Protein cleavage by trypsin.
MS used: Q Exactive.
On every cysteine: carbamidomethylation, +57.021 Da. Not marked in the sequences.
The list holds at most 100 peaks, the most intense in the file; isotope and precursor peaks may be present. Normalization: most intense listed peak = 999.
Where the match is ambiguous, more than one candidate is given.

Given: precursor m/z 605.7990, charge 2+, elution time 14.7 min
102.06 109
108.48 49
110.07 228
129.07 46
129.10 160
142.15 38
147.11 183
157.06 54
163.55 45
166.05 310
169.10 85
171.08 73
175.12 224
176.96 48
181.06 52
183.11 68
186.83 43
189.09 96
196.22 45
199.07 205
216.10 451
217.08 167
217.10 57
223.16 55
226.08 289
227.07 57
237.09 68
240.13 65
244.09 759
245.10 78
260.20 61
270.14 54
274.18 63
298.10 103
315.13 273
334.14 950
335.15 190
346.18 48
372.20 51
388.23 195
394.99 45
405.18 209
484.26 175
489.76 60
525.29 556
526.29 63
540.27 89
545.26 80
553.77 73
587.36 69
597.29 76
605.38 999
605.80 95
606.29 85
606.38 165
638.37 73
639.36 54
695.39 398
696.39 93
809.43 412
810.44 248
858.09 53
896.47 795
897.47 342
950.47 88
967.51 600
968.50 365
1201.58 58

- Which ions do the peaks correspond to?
  896.47 y8, 244.09 b2, 967.51 y9, 525.29 y4, 216.10 a2, 809.43 y7, 695.39 y6, 968.50 y9 isotope, 897.47 y8 isotope, 226.08 b2-H2O, 315.13 b3, 810.44 y7 isotope, 110.07 imm. H, 175.12 y1, 388.23 y3, 484.26 y9++, 102.06 imm. E, 298.10 b3-NH3, 696.39 y6 isotope, 540.27 y10-NH3++, 950.47 y9-NH3, 245.10 b2 isotope, 597.29 precursor-NH3++, 638.37 y5, 526.29 y4 isotope, 274.18 y2, 217.10 a2 isotope, 227.07 b2-NH3

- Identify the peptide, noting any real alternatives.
  NEASNGLHNVR
Confidence in the match: 99%

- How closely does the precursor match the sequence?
  Theoretical m/z = 605.7998, thus error = -1.3 ppm.